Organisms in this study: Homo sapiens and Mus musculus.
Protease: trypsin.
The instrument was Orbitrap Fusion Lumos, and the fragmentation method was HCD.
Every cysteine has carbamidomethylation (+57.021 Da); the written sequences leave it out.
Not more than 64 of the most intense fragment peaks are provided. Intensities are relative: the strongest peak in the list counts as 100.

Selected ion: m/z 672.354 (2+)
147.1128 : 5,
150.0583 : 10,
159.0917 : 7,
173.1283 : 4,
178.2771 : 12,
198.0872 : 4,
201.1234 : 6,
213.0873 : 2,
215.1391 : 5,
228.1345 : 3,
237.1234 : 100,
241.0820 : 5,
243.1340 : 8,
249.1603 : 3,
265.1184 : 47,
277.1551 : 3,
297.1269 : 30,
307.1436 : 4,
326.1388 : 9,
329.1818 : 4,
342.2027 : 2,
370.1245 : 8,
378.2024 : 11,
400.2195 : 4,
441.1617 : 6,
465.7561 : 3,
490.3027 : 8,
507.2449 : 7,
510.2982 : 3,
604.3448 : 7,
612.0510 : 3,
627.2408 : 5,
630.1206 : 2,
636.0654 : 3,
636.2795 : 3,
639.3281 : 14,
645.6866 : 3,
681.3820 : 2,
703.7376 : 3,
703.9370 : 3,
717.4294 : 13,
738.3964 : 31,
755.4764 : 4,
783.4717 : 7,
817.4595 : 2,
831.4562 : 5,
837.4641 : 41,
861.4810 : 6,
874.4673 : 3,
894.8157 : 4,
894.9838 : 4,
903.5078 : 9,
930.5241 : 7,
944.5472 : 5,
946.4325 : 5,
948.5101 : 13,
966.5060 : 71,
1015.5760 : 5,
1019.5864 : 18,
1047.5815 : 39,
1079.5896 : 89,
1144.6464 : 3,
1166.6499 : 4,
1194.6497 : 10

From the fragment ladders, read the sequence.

In neutral form, the 2+ precursor at m/z 672.354 has a mass of 1342.693 Da.

y-ion series, C-terminus onward, starting at 19.018 (water plus a proton):
y1 150.0583: +131.0405 = M
y2 297.1269: +147.0686 = F
y? 639.3281: +342.2012 = residues not identified by this step
y? 738.3964: +99.0683 = V
y? 837.4641: +99.0677 = V
y? 966.5060: +129.0419 = E
y? 1079.5896: +113.0836 = L/I
Delta mass, final y ion to intact peptide (MH+): 264.11 = a gap consistent with T + Y

Reading from the N-terminal end, the b series starts at a proton (1.007):
b2 265.1184: +264.1111 = a gap consistent with T + Y
b3 378.2024: +113.0840 = L/I
b4 507.2449: +129.0425 = E
b? 861.4810: +354.2361 = residues not identified by this step
b? 948.5101: +87.0291 = S
b? 1047.5815: +99.0714 = V
b? 1194.6497: +147.0682 = F
From the final b ion to the whole peptide (MH+ minus water): 131.04 = M

Across the two ladders, b 861.4810 to the complement of y 639.3281: 156.10 = R

What the steps support is <264.1111>LEVVRSVFM; they leave the rest open. Any L could be I.

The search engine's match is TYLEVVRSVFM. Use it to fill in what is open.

- TY: calculated 264.111, observed 264.1111
Whole peptide: calculated 1342.696 Da, measured 1342.693.

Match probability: 99%
Fragment ions:
| m/z | ion |
|---|---|
| 150.06 | y1 |
| 215.14 | LE-CO internal |
| 237.12 | a2 |
| 243.13 | LE internal |
| 249.16 | YL-CO internal |
| 265.12 | b2 |
| 277.16 | YL internal |
| 297.13 | y2 |
| 342.20 | LEV internal |
| 378.20 | b3 |
| 465.76 | b8-H2O 2+ |
| 507.24 | b4 |
| 639.33 | y5 |
| 738.40 | y6 |
| 837.46 | y7 |
| 861.48 | b7 |
| 948.51 | b8 |
| 966.51 | y8 |
| 1019.59 | a9 |
| 1047.58 | b9 |
| 1079.59 | y9 |
| 1166.65 | a10 |
| 1194.65 | b10 |